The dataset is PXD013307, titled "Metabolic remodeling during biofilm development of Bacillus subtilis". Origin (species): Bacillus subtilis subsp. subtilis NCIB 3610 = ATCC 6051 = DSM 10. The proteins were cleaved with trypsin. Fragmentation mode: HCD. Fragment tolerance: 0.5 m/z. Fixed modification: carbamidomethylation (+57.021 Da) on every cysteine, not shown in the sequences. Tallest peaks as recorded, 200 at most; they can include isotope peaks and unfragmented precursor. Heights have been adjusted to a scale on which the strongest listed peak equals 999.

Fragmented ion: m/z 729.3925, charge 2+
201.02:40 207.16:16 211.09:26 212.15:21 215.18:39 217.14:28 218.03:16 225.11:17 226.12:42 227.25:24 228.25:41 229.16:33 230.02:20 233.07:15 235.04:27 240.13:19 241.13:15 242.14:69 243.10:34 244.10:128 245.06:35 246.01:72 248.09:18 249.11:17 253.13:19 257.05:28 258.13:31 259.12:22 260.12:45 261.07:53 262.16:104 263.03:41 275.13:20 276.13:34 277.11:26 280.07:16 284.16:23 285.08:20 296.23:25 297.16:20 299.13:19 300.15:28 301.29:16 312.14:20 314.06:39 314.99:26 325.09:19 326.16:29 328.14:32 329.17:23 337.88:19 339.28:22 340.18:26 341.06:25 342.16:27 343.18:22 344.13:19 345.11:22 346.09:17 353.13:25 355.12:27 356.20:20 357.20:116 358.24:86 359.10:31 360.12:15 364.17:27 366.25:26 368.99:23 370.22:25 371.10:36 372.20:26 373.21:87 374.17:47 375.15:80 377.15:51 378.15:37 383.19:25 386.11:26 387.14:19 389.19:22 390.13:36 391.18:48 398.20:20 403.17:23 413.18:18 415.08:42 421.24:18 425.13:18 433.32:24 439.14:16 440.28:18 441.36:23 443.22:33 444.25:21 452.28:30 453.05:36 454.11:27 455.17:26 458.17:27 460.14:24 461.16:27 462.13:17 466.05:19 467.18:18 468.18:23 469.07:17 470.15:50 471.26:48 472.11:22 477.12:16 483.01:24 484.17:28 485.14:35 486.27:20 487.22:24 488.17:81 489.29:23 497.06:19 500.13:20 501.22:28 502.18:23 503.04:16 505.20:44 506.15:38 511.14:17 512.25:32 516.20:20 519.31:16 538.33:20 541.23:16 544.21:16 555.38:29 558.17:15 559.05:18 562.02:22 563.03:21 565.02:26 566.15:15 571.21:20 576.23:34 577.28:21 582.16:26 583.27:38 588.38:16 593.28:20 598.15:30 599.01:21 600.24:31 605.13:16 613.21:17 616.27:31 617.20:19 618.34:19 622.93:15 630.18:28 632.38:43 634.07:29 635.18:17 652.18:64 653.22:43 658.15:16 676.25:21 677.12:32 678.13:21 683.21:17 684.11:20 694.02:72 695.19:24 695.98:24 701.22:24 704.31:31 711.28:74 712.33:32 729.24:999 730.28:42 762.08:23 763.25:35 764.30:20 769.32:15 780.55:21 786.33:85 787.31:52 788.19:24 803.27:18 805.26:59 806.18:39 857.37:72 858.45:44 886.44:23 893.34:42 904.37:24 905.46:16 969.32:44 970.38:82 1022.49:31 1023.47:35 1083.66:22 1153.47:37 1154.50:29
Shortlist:
- MNELLAGLQNVQK	99%
Modified residues: none
Bond coverage: 8 of 12
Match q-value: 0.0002
Protein: Uncharacterized protein YhgE (yhgE, P32399)
Order not shown by the fragments: M1-N2, G7-L8, Q12-K13
Assigned peaks: y(3)-NH3 or b(3)-H2O = 357.20 | y(7) = 786.33 | b(9) or y(9) = 970.38 | y(4) = 488.17 | b(3) = 375.15 | b(7)-H2O = 711.28 | y(8) = 857.37 | b(2) = 246.01 | y(7) iso1 = 787.31 | y(3) = 374.17 | y(8) iso1 = 858.45 | y(5) = 616.27 | y(2)-H2O = 257.05 | a(4) = 460.14 | y(4) iso1 = 489.29 | y(2) = 275.13